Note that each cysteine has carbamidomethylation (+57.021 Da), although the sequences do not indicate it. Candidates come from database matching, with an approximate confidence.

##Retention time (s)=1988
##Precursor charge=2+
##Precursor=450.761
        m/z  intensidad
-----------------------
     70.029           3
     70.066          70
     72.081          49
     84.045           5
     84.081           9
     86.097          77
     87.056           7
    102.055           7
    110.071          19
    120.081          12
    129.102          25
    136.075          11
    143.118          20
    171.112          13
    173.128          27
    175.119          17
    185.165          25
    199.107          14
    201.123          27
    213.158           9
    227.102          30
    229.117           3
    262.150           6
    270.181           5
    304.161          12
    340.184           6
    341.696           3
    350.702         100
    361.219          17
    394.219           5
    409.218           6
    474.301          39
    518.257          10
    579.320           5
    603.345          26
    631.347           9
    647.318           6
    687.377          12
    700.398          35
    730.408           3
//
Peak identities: 175.12 is y1+ +R | 262.15 is y2+ +S | 361.22 is y3+ +V | 474.30 is y4+ +I | 603.35 is y5+ +E | 700.40 is y6+ +P | 350.70 is y6++ | 394.22 is y7++ +S | 201.12 is b2+ +IS | 341.70 is y6-H2O++ | 173.13 is a2+ | 270.18 is a3+ | 185.17 is int(IV-CO) | 199.11 is int(PE-CO) | 213.16 is int(IV) | 227.10 is int(PE) | 340.18 is int(PEI) | 70.07 is imm(P) | 72.08 is imm(V) | 84.05 is imm(E-H2O) | 86.10 is imm(L/I) | 102.06 is imm(E)
Best match: ISPEIVSR
Match confidence: 0.99
Close rivals: none
Modified residues: none
Monoisotopic mass: 899.5076 Da
Matched intensity: 77%
Cleavages seen: 7 of 7
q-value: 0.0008
Protein match: HEAT repeat-containing protein 2 (100124160, A0A7M7LV92)
Residues: 738-745
Protein's organism: Nasonia vitripennis

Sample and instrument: Sample: Nasonia vitripennis. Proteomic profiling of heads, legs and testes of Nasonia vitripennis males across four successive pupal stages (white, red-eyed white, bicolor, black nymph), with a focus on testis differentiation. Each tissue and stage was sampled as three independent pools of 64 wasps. Proteins were digested with trypsin. MS instrument: Q Exactive HF.